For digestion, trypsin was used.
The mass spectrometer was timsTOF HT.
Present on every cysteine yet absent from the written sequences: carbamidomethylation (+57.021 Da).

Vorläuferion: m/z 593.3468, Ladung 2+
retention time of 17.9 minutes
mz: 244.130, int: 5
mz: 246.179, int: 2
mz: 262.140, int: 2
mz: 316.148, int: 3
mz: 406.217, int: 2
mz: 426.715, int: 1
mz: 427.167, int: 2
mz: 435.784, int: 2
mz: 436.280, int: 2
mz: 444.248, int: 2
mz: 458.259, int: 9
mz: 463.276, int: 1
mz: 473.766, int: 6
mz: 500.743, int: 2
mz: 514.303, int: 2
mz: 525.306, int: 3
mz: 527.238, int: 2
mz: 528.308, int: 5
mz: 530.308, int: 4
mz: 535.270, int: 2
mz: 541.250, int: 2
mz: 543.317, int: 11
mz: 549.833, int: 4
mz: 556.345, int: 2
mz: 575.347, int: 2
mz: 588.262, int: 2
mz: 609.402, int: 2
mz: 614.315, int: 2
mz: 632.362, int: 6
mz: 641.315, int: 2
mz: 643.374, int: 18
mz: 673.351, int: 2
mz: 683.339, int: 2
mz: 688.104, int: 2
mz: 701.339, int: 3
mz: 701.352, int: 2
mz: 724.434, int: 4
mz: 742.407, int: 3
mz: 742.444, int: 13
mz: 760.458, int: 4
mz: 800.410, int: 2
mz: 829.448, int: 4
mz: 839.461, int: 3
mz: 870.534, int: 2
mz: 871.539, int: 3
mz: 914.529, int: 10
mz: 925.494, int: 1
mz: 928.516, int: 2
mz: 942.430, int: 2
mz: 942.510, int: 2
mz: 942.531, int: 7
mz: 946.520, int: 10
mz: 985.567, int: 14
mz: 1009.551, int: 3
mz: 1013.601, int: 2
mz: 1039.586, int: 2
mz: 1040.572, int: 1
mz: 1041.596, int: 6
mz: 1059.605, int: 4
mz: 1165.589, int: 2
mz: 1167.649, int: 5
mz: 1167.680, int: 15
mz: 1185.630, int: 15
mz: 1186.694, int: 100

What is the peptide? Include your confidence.
SLDKVGKPVDK - 99%

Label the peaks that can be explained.
y2-H2O	244.130
y2	262.140
b3	316.148
b4	444.248
y4	458.259
b5-H2O	525.306
b5	543.317
y10(2+)	549.833
y6	643.374
y7-H2O	724.434
y7	742.444
y8	870.534
y9	985.567
b10	1039.586